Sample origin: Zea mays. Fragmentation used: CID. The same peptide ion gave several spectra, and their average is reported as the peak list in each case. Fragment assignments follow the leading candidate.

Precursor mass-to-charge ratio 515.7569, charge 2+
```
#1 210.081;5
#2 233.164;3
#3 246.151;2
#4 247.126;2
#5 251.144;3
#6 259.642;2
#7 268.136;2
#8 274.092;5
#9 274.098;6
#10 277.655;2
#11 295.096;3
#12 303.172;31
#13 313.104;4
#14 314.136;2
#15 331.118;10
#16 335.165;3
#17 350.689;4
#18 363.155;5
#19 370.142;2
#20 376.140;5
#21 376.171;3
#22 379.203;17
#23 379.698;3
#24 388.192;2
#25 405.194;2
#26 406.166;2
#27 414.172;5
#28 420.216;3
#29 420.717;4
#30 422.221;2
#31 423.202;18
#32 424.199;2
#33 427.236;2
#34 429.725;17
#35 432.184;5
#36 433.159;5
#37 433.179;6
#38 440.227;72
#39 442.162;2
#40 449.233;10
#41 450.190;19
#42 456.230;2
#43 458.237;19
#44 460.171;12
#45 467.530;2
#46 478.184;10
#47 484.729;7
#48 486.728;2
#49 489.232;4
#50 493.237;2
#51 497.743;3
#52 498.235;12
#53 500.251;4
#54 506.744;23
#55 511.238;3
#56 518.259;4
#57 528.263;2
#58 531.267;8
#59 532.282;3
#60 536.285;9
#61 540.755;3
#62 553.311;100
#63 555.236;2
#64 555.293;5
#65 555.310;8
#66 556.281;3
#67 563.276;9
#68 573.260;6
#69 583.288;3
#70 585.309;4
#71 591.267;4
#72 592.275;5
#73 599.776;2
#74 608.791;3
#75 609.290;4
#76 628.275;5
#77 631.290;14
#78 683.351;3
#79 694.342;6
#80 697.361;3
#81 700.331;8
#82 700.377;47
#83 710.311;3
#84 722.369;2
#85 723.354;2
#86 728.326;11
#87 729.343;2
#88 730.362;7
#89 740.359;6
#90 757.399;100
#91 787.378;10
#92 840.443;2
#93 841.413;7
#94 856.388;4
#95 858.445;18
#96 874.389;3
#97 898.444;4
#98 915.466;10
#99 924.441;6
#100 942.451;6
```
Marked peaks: 246.151 y2 +AR, 303.172 y3 +G, 440.227 y4 +H, 553.311 y5 +L, 700.377 y6 +F, 350.689 y6 2+, 757.399 y7 +G, 379.203 y7 2+, 858.445 y8 +T, 429.725 y8 2+, 915.466 y9 +G, 458.237 y9 2+, 274.098 b3 +N[Deamidated]GT, 331.118 b4 +G, 478.184 b5 +F, 591.267 b6 +L, 728.326 b7 +H, 856.388 b9 +GA, 422.221 y4-H2O, 423.202 y4-NH3, 536.285 y5-NH3, 683.351 y6-NH3, 740.359 y7-NH3, 840.443 y8-H2O, 841.413 y8-NH3, 420.717 y8-H2O 2+, 898.444 y9-NH3, 449.233 y9-H2O 2+, 313.104 b4-H2O, 460.171 b5-H2O, 573.260 b6-H2O, 710.311 b7-H2O, 450.190 a5, 563.276 a6, 700.331 a7, 506.744 prec-H2O 2+, 251.144 int LH, 363.155 int GTGF, 379.698 y7 2+ iso1, 424.199 y4-NH3 iso1
Suggested sequence: N[Deamidated]GTGFLHGAR
ID confidence: 0.99
Molecular formula: C44H67N15O14; Calculated mass: 1029.4992 Da; Bond coverage: 9 of 9